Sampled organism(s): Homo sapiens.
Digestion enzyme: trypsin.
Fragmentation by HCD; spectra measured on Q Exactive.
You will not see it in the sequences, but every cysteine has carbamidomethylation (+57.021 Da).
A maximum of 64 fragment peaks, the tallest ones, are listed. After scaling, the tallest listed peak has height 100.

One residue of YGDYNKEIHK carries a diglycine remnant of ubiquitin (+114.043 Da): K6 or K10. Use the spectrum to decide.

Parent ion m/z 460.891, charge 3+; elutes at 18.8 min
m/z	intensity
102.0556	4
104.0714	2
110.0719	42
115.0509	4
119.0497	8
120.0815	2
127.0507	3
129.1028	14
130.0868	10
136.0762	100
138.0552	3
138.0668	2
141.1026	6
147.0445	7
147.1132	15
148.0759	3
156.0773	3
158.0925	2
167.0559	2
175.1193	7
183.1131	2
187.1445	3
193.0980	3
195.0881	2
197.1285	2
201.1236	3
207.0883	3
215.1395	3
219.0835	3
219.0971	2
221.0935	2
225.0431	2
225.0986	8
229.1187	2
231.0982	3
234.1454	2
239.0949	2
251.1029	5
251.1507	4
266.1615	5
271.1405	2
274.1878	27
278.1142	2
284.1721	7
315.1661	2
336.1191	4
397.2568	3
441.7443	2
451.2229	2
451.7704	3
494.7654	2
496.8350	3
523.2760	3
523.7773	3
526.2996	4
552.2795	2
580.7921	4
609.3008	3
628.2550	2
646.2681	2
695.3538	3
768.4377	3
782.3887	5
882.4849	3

Putting the modification on K6 matches y1 at 147.1132, y2 at 284.1721 and y4 at 526.2996; putting it on K10 does not. The peptide is YGDYNK[GG]EIHK; the site is K6.

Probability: 99%
Assigned peaks: 147.1132 -> y1, 284.1721 -> y2, 397.2568 -> y3, 526.2996 -> y4, 768.4377 -> y5, 882.4849 -> y6, 441.7443 -> y6++, 523.2760 -> y7++, 580.7921 -> y8++, 609.3008 -> y9++, 221.0935 -> b2, 336.1191 -> b3, 129.1028 -> y1-H2O, 130.0868 -> y1-NH3, 266.1615 -> y2-H2O, 193.0980 -> a2, 251.1507 -> int(IH), 278.1142 -> int(YN), 102.0556 -> immonium E, 110.0719 -> immonium H, 136.0762 -> immonium Y, 523.7773 -> y7++ M+1